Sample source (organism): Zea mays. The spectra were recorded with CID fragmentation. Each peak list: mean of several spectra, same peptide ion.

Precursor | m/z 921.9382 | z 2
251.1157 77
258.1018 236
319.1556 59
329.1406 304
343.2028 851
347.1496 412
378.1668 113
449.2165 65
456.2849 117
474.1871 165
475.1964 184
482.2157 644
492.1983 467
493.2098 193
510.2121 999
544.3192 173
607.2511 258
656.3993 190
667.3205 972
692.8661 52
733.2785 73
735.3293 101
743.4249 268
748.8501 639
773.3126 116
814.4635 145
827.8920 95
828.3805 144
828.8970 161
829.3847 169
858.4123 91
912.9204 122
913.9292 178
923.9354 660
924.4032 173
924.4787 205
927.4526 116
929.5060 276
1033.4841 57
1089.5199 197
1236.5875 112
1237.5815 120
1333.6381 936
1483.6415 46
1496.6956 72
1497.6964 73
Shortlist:
* STSAYPFC(+57.02)DASLSIPAR	confident, 99%
Matched intensity: 70%
Bonds covered: 10 of 16
Peaks accounted for:
343.2028	y3 +PAR
456.2849	y4 +I
656.3993	y6 +LS
743.4249	y7 +S
814.4635	y8 +A
1089.5199	y10 +C(+57.02)D
1236.5875	y11 +F
1333.6381	y12 +P
667.3205	y12(2+)
1496.6956	y13 +Y
748.8501	y13(2+)
827.8920	y15(2+) +SA
347.1496	b4
510.2121	b5 +Y
258.1018	b3-H2O
329.1406	b4-H2O
492.1983	b5-H2O
319.1556	a4
482.2157	a5
912.9204	p-H2O(2+)
493.2098	b5-H2O M+1
828.3805	y15(2+) M+1
1237.5815	y11 M+1
1497.6964	y13 M+1